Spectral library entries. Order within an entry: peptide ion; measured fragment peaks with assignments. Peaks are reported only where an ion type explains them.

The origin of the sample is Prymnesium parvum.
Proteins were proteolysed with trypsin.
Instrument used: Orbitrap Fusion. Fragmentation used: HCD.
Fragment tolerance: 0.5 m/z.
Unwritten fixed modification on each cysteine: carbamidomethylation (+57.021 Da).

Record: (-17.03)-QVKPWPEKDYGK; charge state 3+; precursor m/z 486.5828
- (129.15, 100) (y(1)-H2O)
- (136.12, 43) (immonium Y)
- (622.41, 33) (b(5))
- (836.43, 29) (y(7))
- (367.21, 21) (y(3))
- (147.18, 20) (y(1))
- (159.07, 19) (immonium W)
- (436.32, 17) (b(4))
- (183.20, 15) (a(2))
- (482.24, 15) (y(4))
- (204.14, 14) (y(2))
- (610.28, 13) (y(5))
- (739.36, 11) (y(6))
- (418.65, 10) (y(7)^2)
- (187.10, 9) (y(2)-NH3)
- (186.19, 6) (y(2)-H2O)
- (721.37, 6) (y(6)-H2O)
- (339.26, 5) (b(3))
- (211.06, 4) (b(2))
Probability: 0.99